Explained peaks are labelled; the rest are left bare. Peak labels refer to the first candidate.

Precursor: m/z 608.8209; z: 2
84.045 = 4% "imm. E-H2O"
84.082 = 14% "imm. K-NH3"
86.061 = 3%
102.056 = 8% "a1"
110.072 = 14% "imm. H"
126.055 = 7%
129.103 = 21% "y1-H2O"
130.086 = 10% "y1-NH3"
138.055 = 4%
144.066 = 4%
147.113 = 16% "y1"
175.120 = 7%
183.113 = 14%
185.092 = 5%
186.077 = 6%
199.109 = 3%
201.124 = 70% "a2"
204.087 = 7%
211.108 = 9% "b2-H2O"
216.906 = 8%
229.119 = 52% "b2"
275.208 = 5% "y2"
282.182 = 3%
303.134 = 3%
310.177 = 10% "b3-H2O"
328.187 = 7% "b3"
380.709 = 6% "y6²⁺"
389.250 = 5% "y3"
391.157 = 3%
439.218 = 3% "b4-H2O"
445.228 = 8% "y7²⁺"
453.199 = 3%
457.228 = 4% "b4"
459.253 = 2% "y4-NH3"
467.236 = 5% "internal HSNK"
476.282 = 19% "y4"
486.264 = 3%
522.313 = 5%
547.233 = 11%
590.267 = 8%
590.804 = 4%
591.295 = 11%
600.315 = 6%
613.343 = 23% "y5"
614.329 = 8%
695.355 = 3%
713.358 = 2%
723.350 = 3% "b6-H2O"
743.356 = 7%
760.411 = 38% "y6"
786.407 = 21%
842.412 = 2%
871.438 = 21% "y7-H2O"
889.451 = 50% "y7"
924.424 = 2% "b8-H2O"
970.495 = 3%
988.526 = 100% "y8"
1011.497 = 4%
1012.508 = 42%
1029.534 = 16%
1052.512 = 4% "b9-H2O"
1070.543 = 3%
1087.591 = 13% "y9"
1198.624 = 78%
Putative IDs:
1) EVVEFHSNKK [99%]
Mods: none | Formula: C54H85N15O17 | Explained intensity: 63% | Bonds covered: 9 of 9 | From protein: 40S small subunit processome assembly factor 1 (FSAF1, Q8NDD1) | Residues: 129-138 | Precursor neutral mass: 1215.627 Da | Residues whose order the peaks leave open: none

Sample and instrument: Taxon: Homo sapiens. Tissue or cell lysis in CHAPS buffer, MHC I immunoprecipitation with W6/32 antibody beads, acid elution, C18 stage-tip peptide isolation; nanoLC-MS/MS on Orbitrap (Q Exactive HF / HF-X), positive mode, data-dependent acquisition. Sample conditions: extract: MHC class I immunoprecipitated peptides. Proteolytic digestion was not part of the sample preparation.